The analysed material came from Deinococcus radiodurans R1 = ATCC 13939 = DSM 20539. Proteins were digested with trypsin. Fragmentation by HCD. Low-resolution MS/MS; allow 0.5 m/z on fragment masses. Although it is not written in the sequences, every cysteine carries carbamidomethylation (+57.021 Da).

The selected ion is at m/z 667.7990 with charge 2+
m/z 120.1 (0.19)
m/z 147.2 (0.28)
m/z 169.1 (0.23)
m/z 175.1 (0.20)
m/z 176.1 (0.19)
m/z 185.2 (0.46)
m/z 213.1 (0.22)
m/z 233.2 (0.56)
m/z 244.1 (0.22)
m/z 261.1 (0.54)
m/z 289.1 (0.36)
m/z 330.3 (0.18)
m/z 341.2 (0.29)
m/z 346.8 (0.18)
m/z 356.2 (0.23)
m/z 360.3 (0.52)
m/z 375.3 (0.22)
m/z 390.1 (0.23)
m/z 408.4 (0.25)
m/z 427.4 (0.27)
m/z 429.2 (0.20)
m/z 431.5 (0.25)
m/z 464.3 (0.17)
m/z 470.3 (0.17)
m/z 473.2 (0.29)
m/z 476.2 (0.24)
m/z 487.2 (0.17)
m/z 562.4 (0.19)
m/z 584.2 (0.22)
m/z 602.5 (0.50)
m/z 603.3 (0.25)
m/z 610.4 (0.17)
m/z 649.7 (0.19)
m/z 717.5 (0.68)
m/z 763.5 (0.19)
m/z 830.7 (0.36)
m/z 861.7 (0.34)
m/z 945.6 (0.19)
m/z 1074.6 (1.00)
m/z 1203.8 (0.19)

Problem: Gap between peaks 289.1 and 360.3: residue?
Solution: The spacing comes out at 71.2. That corresponds to alanine (A), residue mass 71.0.

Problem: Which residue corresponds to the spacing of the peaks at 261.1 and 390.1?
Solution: The spacing comes out at 129.0. That corresponds to glutamate (E), residue mass 129.0.

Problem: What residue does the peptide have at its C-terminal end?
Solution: Arginine (R).

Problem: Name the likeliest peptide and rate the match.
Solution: MEEDLDEIAGGR
Estimated probability: 99%
Competing matches: nothing close

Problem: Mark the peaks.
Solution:
175.1,y1
289.1,y3
360.3,y4
473.2,y5
602.5,y6
717.5,y7
830.7,y8
945.6,y9
1074.6,y10
1203.8,y11
261.1,b2
390.1,b3
464.3,y9-H2O^2
487.2,b4-H2O
233.2,a2
603.3,y6 13C

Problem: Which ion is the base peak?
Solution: It is y10 at m/z 1074.6: the last 10 residues (EDLDEIAGGR), charge 1+.

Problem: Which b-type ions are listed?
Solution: b2 and b3.